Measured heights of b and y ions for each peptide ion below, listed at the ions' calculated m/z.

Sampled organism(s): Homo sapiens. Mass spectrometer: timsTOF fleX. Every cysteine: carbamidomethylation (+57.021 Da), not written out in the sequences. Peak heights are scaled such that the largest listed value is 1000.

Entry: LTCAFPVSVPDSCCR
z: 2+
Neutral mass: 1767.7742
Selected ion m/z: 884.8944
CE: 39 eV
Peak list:
876.428|153 = b8
893.360|625 = y7
975.497|1000 = b9
980.392|347 = y8
1079.461|639 = y9
1176.514|639 = y10
1394.619|389 = y12

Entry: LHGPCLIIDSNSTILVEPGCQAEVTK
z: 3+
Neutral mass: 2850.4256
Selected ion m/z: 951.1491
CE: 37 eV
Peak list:
817.932|330 = b15++
867.466|551 = b16++
873.441|232 = y16++
892.419|189 = y8
904.507|195 = b8
931.988|281 = b17++
989.472|1000 = y9
1019.534|124 = b9
1089.040|141 = b20++
1118.515|308 = y10
1188.588|406 = b22++
1217.583|130 = y11
1220.609|108 = b11

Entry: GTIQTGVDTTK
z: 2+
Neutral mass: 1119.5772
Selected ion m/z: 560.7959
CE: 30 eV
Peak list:
721.373|27 = y7
849.431|116 = y8
873.431|55 = b9
962.515|1000 = y9
1063.563|53 = y10

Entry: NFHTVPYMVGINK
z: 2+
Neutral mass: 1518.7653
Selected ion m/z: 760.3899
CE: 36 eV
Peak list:
921.486|857 = y8
990.450|929 = b8
1020.555|1000 = y9
1089.519|714 = b9
1121.602|607 = y10